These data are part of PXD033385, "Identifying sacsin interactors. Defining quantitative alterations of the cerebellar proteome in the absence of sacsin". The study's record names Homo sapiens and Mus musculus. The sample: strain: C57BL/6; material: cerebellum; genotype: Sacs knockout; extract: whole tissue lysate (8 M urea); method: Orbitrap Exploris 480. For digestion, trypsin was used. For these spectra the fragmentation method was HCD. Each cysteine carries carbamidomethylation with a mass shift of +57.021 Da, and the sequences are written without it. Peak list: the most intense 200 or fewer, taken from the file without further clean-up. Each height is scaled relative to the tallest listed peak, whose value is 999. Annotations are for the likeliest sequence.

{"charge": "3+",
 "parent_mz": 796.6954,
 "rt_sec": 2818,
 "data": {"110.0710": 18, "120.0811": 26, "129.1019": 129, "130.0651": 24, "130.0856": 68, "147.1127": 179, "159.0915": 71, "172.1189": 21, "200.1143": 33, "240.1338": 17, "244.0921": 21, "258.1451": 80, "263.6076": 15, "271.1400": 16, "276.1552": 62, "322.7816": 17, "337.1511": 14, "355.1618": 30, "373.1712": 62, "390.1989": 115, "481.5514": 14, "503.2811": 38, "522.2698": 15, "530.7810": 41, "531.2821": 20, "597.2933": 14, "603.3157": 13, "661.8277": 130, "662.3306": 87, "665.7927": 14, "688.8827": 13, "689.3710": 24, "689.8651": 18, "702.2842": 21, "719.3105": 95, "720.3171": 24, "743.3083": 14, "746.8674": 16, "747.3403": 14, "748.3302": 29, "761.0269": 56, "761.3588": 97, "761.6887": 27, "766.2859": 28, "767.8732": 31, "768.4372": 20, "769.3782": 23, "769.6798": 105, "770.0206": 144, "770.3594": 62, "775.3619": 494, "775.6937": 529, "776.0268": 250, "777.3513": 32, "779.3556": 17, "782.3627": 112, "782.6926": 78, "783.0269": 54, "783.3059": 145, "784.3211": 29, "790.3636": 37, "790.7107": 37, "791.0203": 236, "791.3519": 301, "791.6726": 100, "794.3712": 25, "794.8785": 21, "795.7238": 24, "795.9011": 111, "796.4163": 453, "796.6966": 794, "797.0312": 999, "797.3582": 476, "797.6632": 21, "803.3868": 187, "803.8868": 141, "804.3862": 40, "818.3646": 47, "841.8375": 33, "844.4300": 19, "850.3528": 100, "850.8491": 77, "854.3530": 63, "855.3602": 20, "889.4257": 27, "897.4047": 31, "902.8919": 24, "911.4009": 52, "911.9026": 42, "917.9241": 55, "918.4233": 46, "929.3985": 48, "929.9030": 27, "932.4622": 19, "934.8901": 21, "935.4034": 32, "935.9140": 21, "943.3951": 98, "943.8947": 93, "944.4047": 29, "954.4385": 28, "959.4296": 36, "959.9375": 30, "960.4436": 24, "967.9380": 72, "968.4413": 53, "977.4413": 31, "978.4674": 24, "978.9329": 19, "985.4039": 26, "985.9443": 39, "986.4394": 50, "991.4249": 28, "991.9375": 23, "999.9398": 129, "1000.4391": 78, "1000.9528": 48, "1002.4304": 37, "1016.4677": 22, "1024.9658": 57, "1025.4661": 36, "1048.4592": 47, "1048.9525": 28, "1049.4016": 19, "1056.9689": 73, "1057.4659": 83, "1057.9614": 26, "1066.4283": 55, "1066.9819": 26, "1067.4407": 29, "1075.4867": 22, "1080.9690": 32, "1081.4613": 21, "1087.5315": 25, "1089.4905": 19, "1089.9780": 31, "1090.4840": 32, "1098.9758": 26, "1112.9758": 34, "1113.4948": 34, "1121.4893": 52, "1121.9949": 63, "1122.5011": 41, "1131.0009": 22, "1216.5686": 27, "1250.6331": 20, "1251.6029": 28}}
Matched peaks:
  147.1127 y_1+
  276.1552 y_2+
  390.1989 y_3+
  503.2811 y_4+
  689.3710 y_5+
  530.7810 y_8++
  661.8277 y_10++
  767.8732 y_12++
  803.3868 y_13++
  889.4257 y_15++
  200.1143 b_1+
  783.3059 b_6+
  854.3530 b_7+
  1066.4283 b_9+
  850.3528 b_14++
  943.3951 b_15++
  999.9398 b_16++
  1056.9689 b_17++
  1121.4893 b_18++
  129.1019 y_1-H2O+
  130.0856 y_1-NH3+
  258.1451 y_2-H2O+
  373.1712 y_3-NH3+
  522.2698 y_8-NH3++
  794.3712 y_13-H2O++
  719.3105 b_6-CH4SO+
  766.2859 b_6-NH3+
  1002.4304 b_9-CH4SO+
  1049.4016 b_9-NH3+
  841.8375 b_14-NH3++
  934.8901 b_15-NH3++
  991.4249 b_16-NH3++
  1048.4592 b_17-NH3++
  1112.9758 b_18-NH3++
  172.1189 a_1+
  775.3619 prec-CH4SO+++
  791.0203 prec-NH3+++
  796.6966 prec+++
  244.0921 internal NE
  120.0811 immonium F
  159.0915 immonium W
  531.2821 y_8++ isotope
  662.3306 y_10++ isotope
  720.3171 b_6-CH4SO+ isotope
  775.6937 prec-CH4SO+++ isotope
  776.0268 prec-CH4SO+++ 2nd isotope
  791.3519 prec-NH3+++ isotope
  794.8785 y_13-H2O++ isotope
  797.0312 prec+++ isotope
  803.8868 y_13++ isotope
  804.3862 y_13++ 2nd isotope
  850.8491 b_14++ isotope
  855.3602 b_7+ isotope
  943.8947 b_15++ isotope
  944.4047 b_15++ 2nd isotope
  1000.4391 b_16++ isotope
  1048.9525 b_17-NH3++ isotope
  1057.4659 b_17++ isotope
  1057.9614 b_17++ 2nd isotope
  1067.4407 b_9+ isotope
  1121.9949 b_18++ isotope
  1122.5011 b_18++ 2nd isotope
Potential peptides: {"[Carbamyl]-RYTM[Oxidation]GDAPDFDRSQWLNEK": 0.75}